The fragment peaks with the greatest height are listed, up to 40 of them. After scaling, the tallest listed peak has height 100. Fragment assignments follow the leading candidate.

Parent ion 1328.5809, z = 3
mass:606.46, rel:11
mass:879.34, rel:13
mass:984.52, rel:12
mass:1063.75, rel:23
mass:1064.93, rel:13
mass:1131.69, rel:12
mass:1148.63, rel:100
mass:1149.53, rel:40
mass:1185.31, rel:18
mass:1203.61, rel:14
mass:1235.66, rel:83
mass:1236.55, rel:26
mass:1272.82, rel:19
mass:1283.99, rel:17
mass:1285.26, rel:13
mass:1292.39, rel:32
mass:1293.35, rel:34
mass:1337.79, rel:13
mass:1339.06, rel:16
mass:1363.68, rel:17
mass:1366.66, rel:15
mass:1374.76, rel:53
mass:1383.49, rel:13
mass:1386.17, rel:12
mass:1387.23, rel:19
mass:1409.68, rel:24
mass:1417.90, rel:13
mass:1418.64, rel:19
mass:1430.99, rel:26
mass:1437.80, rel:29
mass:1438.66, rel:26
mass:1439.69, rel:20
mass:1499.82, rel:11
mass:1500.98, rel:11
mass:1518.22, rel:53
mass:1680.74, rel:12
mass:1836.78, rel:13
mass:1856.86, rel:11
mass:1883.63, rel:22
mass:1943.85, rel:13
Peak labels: 1148.63 is y(11), 1235.66 is y(12), 1437.80 is y(14), 1185.31 is y(23)++, 1292.39 is y(25)++, 1499.82 is b(15), 1417.90 is b(28)++, 1131.69 is y(11)-NH3, 606.46 is y(6) or b(6), 1149.53 is y(11) 13C, 1236.55 is y(12) 13C, 1438.66 is y(14) 13C, 1500.98 is b(15) 13C
First choice: TTTTNSNTQSSSTSTNNQSSN[+0.9840]GSQQMASPQTESSLSTAK as its M+2 isotope
Confidence: doubtful
Competing matches: TTTTN[+0.9840]SNTQSSSTSTNNQSSNGSQQMASPQTESSLSTAK as its M+2 isotope, doubtful; TTTTNSNTQSSSTSTNN[+0.9840]QSSNGSQQMASPQTESSLSTAK as its M+2 isotope, doubtful; TTTTNSN[+0.9840]TQSSSTSTNNQSSNGSQQMASPQTESSLSTAK as its M+2 isotope, doubtful
Precursor neutral mass: 3982.721 Da (M+2 peak)

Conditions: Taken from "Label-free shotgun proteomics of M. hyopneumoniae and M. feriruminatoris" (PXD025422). The study's record names Mesomycoplasma hyopneumoniae 232 and Mycoplasma feriruminatoris. Sample details: strain: 232; material: cells; medium: Hayflick medium without glucose with 0.5% sodium pyruvate; time: 48 h growth. Digestion was done with trypsin. The instrument in this experiment was LTQ Orbitrap Velos; ions were fragmented by CID. Fragment tolerance: 0.5 m/z.